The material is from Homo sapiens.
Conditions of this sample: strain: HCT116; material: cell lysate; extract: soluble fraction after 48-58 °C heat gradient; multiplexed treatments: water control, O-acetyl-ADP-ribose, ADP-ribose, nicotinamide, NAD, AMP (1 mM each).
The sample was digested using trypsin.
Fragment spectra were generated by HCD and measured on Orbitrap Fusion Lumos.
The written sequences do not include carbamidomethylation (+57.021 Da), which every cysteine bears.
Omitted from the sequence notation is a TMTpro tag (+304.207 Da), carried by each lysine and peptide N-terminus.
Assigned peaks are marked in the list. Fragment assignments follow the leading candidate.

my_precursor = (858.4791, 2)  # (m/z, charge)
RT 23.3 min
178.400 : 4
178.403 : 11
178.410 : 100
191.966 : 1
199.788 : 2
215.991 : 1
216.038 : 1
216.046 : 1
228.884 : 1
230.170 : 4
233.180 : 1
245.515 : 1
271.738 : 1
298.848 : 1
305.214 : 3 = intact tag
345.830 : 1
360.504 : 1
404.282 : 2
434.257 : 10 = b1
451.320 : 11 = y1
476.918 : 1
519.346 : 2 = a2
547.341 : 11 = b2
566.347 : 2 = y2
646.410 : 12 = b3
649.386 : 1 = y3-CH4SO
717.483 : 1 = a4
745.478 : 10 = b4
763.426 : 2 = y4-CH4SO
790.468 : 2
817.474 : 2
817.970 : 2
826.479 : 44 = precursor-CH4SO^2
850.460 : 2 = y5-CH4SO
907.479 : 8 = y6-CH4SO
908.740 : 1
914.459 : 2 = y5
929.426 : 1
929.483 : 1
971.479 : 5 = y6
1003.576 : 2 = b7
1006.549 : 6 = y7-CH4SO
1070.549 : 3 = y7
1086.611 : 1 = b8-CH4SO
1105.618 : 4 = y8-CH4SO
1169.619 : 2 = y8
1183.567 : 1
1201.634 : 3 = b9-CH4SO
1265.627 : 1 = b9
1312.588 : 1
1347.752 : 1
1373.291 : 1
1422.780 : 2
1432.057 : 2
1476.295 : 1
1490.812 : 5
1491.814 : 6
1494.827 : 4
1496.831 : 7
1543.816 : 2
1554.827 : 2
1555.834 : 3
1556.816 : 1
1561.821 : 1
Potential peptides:
  EIVVGSNM(+15.99)DK, probability 99%
Mods: oxidation on M8; Theoretical neutral mass: 1714.9421 Da; Precursor error: +0.9 ppm; Backbone bonds with an ion: 8 of 9; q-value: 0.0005; Order not shown by the fragments: S6-N7